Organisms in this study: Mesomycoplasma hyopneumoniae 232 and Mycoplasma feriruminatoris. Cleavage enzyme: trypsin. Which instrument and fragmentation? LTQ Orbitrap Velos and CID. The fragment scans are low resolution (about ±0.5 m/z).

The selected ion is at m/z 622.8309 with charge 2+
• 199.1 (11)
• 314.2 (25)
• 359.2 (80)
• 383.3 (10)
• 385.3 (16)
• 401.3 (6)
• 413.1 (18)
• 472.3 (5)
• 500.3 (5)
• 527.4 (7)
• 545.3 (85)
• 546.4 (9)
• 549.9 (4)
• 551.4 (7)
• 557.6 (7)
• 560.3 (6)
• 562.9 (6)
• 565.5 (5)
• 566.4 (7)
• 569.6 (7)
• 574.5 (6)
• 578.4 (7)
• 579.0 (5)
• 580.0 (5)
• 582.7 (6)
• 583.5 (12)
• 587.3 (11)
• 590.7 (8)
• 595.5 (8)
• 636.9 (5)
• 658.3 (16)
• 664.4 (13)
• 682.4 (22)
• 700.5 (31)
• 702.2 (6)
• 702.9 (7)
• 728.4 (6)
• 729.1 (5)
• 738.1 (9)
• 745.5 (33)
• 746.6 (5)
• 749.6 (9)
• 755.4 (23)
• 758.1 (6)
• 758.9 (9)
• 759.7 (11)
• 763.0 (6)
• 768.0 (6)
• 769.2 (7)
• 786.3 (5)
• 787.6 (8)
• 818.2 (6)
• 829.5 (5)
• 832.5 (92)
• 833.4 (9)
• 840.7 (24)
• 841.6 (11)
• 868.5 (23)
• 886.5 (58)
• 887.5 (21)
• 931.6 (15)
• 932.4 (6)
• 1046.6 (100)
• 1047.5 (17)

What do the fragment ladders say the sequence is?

Precursor: m/z 622.8309; charge: 2+; neutral mass: 1243.647 Da.

y-ion series, C-terminus onward, starting at 19.018 (water plus a proton):
y 359.2: +340.2 = a gap of unknown composition
y 545.3: +186.1 = W
y 658.3: +113.0 = L/I
y 745.5: +87.2 = S
y 832.5: +87.0 = S
y 931.6: +99.1 = V
y 1046.6: +115.0 = D
From the last y ion to the intact peptide (MH+): 198.1 = a gap consistent with P + T, or V + V

b series, read from the N-terminus, starting from a proton (1.007):
b2 199.1: +198.1 = a gap consistent with P + T, or V + V
b3 314.2: +115.1 = D
b4 413.1: +98.9 = V
b5 500.3: +87.2 = S
b6 587.3: +87.0 = S
b7 700.5: +113.2 = L/I
b8 886.5: +186.0 = W
Taking water and the last b ion from MH+ leaves 340.1 = a gap of unknown composition

Together the steps give <198.1>DVSSLW<340.2>, with each open stretch written as its mass. Leu and Ile weigh the same, so both are written L.

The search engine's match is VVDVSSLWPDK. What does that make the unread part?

198.1: VV, 198.137 by calculation
340.2: PDK, 340.175 by calculation
Its calculated mass is 1243.645 Da, and the precursor gives 1243.647.

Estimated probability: 0.99
Fragment matches:
1046.6 y9
832.5 y7
545.3 y4
359.2 y3
886.5 b8
745.5 y6
700.5 b7
314.2 b3
868.5 b8-H2O
682.4 b7-H2O
887.5 b8 13C
413.1 b4
1047.5 y9 13C
658.3 y5
385.3 a4
931.6 y8
587.3 b6
199.1 b2
833.4 y7 13C
546.4 y4 13C
527.4 y4-H2O
728.4 y6-NH3
932.4 y8 13C
746.6 y6 13C
500.3 b5
472.3 a5